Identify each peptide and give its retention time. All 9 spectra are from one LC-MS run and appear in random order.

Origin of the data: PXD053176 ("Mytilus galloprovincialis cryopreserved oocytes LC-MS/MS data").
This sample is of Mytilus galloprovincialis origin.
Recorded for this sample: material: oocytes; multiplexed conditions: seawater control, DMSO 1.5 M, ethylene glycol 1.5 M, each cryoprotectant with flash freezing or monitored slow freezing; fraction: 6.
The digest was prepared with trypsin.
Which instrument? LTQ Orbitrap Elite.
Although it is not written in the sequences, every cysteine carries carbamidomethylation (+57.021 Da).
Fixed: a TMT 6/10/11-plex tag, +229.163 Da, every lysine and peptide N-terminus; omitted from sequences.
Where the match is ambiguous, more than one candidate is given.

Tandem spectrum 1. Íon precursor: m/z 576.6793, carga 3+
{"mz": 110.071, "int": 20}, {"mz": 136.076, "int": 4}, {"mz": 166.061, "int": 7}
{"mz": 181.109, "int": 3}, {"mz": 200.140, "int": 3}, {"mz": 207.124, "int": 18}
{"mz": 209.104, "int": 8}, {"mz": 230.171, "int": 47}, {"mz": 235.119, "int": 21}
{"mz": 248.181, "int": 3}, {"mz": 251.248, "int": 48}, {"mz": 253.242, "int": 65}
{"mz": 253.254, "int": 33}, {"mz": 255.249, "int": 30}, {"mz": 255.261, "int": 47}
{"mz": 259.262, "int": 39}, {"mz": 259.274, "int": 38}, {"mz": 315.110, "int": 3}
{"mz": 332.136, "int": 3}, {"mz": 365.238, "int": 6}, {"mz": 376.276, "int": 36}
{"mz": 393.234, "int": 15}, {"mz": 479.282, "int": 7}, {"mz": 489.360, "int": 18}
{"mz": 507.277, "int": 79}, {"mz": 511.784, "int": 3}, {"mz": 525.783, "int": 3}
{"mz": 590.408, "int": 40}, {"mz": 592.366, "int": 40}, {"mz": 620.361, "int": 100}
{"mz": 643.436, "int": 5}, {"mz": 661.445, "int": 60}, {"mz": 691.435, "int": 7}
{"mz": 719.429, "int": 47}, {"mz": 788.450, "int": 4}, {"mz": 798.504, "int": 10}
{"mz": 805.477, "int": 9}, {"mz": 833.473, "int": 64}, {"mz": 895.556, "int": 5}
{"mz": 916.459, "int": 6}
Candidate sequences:
1) YNLVNPHATIK: 0.99
Peak labels:
110.071: imm H
136.076: imm Y
181.109: internal HA-CO
207.124: internal PH-CO
209.104: internal HA
230.171: intact tag
235.119: internal PH
365.238: a1
376.276: y1
393.234: b1
479.282: a2
489.360: y2
507.277: b2
525.783: b7-NH3++
590.408: y3
592.366: a3
620.361: b3
643.436: y4-H2O
661.445: y4
691.435: a4
719.429: b4
798.504: y5
805.477: a5
833.473: b5
895.556: y6
RT (min): 95.4

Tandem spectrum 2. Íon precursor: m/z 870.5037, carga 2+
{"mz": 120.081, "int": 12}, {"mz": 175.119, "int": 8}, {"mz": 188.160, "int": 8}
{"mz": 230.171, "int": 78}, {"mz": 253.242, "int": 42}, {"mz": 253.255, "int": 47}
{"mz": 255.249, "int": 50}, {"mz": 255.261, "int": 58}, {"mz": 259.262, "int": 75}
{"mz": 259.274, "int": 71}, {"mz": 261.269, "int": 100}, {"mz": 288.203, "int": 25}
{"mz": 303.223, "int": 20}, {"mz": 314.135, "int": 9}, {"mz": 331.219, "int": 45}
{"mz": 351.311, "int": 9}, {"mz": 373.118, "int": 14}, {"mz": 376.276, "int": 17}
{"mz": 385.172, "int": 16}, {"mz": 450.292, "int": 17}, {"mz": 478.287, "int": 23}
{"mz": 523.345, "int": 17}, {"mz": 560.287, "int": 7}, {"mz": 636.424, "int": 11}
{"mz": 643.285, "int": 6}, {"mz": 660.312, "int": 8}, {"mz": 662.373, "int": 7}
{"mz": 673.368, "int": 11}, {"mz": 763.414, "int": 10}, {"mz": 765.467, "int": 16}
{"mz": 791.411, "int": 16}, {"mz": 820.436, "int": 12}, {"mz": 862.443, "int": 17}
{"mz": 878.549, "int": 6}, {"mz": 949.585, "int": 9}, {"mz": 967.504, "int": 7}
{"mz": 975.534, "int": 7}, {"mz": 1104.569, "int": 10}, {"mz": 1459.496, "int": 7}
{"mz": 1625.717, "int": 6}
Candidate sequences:
1) TFPSEAIEIFK: 0.99
Peak labels:
120.081: imm F
230.171: intact tag
303.223: a1
314.135: internal PSE
331.219: b1
376.276: y1
385.172: internal PSEA
450.292: a2
478.287: b2
523.345: y2
636.424: y3
662.373: b4
763.414: a5
765.467: y4
791.411: b5
862.443: b6
878.549: y5
949.585: y6
975.534: b7
1104.569: b8
Probable co-eluting peptide: NESIFFIPCDLR [z=2] - y1 175.119, y2 288.203, b3 560.287, y5 660.312, b4 673.368, b5 820.436, b6 967.504
RT (min): 160.9

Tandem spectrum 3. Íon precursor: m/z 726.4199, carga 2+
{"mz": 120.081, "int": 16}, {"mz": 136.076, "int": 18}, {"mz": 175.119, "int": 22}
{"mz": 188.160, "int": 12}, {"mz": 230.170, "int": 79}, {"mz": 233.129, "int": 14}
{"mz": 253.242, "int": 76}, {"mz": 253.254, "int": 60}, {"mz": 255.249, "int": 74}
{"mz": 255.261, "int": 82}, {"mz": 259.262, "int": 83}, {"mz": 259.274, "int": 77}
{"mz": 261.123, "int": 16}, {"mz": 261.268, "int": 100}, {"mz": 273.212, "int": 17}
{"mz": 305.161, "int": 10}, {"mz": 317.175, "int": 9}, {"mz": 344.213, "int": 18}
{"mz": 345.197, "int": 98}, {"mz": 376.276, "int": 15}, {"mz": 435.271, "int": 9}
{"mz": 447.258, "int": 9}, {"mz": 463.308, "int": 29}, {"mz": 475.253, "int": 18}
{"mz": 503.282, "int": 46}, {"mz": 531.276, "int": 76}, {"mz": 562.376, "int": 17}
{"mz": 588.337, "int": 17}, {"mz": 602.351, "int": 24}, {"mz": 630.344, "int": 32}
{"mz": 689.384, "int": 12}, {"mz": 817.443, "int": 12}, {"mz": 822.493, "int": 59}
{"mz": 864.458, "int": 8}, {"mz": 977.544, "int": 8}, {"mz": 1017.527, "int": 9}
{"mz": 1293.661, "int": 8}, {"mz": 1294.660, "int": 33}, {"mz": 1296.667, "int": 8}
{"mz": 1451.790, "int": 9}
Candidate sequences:
1) DWVPYVSK: 0.99
Peak labels:
136.076: imm Y
230.170: intact tag
345.197: b1
376.276: y1
463.308: y2
503.282: a2
531.276: b2
562.376: y3
602.351: a3
630.344: b3
822.493: y5
Probable co-eluting peptide: NMLTQAELFR [z=2] - y1 175.119, y3 435.271, b2 475.253, b3 588.337, b4 689.384, b5 817.443, y7 864.458, y8 977.544, b7 1017.527
RT (min): 129.8

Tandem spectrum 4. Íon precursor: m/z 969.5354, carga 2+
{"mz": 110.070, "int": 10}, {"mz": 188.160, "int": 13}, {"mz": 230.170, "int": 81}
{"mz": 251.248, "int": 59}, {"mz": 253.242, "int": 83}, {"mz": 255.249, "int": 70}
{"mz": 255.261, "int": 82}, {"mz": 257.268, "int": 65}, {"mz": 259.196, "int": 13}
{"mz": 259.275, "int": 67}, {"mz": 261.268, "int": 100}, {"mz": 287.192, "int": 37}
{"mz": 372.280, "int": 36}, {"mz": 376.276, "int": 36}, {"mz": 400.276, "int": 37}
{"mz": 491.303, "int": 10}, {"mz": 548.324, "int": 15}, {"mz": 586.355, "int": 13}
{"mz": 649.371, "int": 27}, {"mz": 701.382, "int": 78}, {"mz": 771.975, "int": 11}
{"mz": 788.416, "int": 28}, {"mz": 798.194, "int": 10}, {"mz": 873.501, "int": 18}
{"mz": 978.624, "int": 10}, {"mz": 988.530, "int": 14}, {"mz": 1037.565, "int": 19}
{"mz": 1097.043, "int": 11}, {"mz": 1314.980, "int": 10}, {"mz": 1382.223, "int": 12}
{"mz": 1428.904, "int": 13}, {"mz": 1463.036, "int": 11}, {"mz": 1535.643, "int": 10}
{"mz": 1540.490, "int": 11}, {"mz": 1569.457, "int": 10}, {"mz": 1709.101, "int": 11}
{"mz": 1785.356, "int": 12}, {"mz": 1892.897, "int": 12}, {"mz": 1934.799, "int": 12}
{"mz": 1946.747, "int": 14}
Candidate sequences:
1) GLWDSISSTLTGDK: 0.99
Peak labels:
230.170: intact tag
259.196: a1
287.192: b1
372.280: a2
376.276: y1
400.276: b2
491.303: y2
548.324: y3
586.355: b3
649.371: y4
701.382: b4
788.416: b5
988.530: b7
1037.565: y8
RT (min): 170.3

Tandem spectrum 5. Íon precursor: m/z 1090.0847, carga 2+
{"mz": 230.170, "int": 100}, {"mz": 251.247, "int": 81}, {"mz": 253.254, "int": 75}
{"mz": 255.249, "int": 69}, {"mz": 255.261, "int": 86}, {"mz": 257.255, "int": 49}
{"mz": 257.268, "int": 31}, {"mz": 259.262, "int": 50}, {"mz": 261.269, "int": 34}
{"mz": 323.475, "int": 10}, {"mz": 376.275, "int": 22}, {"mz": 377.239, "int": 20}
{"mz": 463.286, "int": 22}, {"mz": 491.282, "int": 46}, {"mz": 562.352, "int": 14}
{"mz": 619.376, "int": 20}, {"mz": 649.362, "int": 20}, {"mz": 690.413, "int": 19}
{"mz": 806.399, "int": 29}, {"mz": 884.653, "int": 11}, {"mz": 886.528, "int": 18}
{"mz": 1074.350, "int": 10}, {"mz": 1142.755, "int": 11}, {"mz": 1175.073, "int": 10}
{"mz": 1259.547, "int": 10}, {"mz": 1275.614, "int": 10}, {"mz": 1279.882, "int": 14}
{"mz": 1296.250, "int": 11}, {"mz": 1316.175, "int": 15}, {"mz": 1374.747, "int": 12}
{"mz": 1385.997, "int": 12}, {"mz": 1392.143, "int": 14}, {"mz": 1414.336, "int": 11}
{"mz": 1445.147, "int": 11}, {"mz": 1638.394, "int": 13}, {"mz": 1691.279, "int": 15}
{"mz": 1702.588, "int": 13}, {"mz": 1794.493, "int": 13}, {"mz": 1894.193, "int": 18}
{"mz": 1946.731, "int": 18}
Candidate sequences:
1) FNWEASVETPVAGWK: 0.99
Peak labels:
230.170: intact tag
376.275: y1
377.239: b1
463.286: a2
491.282: b2
562.352: y2
619.376: y3
649.362: a3
690.413: y4
806.399: b4
886.528: y6
1275.614: b9-H2O
RT (min): 165.5

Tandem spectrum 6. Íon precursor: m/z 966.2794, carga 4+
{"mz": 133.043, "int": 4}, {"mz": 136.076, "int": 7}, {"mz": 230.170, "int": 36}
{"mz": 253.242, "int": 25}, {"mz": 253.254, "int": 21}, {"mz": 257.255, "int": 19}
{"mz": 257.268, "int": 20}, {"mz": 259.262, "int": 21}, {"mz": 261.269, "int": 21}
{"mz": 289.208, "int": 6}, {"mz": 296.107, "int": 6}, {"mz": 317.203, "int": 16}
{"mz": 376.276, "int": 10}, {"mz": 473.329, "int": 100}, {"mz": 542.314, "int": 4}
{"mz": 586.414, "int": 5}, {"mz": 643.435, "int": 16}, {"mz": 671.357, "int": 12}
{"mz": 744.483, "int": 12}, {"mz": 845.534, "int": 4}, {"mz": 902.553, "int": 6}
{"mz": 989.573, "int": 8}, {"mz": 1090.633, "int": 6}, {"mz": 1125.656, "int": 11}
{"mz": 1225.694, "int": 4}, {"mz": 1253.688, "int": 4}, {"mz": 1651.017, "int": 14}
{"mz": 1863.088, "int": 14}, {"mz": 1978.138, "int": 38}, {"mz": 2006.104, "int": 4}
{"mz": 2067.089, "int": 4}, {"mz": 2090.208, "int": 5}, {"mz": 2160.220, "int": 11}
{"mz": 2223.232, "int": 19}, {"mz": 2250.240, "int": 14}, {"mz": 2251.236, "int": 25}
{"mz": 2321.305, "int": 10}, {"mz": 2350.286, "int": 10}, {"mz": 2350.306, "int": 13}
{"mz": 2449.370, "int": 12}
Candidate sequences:
1) SPQEPKPAKPDDICVVCYTSGTTGLPK: 0.99
Peak labels:
133.043: imm C(cam)
136.076: imm Y
230.170: intact tag
289.208: a1
317.203: b1
376.276: y1
473.329: y2
542.314: b3
586.414: y3
643.435: y4
671.357: b4
744.483: y5
845.534: y6
902.553: y7
1090.633: y9
1253.688: y10
1651.017: b9
1863.088: b11
1978.138: b12
2223.232: a14
2251.236: b14
2350.306: b15
2449.370: b16
RT (min): 116.9

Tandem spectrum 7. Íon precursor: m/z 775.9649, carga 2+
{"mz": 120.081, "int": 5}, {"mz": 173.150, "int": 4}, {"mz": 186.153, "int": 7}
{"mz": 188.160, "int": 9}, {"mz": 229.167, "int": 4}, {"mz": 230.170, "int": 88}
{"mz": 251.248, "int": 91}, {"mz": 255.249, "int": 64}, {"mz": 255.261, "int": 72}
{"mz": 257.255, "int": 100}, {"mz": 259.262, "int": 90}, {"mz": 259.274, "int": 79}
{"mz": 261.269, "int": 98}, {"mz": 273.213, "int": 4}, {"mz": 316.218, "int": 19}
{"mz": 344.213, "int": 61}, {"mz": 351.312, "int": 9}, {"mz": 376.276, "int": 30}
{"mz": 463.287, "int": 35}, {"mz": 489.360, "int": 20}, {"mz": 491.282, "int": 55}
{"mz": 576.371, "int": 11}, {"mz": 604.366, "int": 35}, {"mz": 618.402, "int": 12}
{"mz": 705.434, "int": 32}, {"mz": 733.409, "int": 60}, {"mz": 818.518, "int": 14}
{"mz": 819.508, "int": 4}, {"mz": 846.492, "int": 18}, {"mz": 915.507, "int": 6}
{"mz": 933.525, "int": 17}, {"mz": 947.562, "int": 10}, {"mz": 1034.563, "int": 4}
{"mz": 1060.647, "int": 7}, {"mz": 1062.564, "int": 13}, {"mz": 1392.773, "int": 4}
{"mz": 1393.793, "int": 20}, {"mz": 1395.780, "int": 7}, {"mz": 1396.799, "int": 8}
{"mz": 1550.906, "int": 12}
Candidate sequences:
1) NFLELSELK: 0.99
Peak labels:
120.081: imm F
230.170: intact tag
316.218: a1
344.213: b1
376.276: y1
463.287: a2
489.360: y2
491.282: b2
576.371: a3
604.366: b3
618.402: y3
705.434: y4
733.409: b4
818.518: y5
846.492: b5
915.507: b6-H2O
933.525: b6
947.562: y6
1060.647: y7
1062.564: b7
RT (min): 150.8

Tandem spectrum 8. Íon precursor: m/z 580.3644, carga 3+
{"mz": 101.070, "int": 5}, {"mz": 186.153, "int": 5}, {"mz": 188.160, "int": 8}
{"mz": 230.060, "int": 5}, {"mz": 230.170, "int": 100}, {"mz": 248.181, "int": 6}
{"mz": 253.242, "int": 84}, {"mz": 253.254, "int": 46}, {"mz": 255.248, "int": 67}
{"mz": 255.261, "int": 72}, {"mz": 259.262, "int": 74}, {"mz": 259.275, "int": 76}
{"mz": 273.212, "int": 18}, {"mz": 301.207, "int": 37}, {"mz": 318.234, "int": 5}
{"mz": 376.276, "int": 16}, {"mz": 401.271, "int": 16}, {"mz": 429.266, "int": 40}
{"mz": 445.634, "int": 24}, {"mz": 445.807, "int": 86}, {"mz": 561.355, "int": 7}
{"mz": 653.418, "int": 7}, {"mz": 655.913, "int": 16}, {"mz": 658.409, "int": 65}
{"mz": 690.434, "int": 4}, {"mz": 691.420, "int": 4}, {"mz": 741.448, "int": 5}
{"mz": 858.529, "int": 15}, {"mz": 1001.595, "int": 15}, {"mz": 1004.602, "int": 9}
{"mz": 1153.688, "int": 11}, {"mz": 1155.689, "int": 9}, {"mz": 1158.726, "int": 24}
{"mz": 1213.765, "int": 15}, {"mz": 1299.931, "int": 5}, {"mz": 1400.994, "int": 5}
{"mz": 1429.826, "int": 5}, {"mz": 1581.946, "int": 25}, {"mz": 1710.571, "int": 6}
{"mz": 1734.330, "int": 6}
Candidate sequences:
1) AQPPTKPGQK: 0.99
Peak labels:
101.070: imm Q
230.170: intact tag
273.212: a1
301.207: b1
376.276: y1
401.271: a2
429.266: b2
561.355: y3
653.418: internal PPTK
655.913: y8++
658.409: y4
1213.765: y7
RT (min): 64.0

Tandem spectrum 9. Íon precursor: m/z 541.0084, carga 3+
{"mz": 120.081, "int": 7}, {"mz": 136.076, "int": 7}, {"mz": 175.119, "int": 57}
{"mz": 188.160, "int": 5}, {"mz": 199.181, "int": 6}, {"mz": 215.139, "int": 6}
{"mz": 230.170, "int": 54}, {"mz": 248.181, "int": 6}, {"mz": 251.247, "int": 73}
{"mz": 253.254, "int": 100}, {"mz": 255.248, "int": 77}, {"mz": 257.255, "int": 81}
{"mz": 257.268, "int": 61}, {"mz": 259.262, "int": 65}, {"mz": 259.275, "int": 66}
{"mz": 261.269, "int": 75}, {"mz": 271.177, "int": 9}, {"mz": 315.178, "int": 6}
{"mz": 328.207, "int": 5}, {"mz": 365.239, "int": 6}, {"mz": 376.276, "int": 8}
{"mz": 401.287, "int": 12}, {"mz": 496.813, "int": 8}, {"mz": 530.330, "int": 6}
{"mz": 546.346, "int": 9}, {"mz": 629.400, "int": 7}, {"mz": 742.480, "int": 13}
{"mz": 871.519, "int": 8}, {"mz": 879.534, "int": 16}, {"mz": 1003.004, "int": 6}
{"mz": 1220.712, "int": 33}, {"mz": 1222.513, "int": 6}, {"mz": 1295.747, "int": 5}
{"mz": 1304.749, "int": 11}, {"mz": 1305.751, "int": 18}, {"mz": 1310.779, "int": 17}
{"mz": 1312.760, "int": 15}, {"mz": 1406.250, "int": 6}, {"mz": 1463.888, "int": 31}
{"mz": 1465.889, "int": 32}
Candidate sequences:
1) YKELVEIIR: 0.99
Peak labels:
136.076: imm Y
175.119: y1
230.170: intact tag
271.177: y2-NH3
365.239: a1
401.287: y3
496.813: b4++
530.330: y4
546.346: b5++
629.400: y5
742.480: y6
871.519: y7
879.534: b3
RT (min): 124.1